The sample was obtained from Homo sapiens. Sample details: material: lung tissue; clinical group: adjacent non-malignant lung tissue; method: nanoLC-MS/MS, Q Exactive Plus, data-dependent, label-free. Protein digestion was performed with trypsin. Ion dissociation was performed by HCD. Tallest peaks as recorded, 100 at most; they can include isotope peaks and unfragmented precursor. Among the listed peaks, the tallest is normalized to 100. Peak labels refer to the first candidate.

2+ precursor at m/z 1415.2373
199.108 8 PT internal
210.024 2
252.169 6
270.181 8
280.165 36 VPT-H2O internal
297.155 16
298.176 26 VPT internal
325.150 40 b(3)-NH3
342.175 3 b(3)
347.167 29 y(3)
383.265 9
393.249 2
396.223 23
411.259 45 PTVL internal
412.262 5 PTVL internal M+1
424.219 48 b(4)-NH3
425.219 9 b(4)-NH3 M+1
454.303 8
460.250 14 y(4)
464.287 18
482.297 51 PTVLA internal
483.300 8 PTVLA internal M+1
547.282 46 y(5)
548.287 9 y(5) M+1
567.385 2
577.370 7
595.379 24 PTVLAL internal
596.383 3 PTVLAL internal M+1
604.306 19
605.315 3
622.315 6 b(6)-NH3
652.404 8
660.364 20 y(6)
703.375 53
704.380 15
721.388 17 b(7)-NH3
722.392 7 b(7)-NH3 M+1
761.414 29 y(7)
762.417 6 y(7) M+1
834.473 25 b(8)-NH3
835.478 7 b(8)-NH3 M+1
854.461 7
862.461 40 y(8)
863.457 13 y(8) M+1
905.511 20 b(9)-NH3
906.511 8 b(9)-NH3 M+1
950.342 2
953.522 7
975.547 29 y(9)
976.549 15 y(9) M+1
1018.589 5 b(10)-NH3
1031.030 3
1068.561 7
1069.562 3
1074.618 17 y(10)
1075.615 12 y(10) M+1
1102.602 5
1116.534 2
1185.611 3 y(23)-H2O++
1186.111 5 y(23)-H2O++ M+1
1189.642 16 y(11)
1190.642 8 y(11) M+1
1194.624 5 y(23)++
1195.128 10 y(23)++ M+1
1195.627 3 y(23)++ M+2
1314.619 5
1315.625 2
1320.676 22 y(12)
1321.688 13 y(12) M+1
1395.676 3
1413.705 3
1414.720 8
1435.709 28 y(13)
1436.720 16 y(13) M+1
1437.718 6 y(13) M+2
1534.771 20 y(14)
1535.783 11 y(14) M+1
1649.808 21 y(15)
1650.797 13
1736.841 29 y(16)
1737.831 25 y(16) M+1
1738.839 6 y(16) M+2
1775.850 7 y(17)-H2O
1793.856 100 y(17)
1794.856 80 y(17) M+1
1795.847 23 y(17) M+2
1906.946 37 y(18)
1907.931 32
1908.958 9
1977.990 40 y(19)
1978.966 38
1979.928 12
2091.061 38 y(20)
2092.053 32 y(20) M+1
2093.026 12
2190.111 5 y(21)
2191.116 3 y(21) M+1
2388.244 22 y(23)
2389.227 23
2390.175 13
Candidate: QNVVPTVLALGSDVDMDVLTTLSLGDR isolated at M+1 (prob. 0.90)
PTMs: none; Calculated mass: 2827.4637 Da; Taxon: Homo sapiens; Precursor neutral mass: 2828.460 Da (M+1 peak)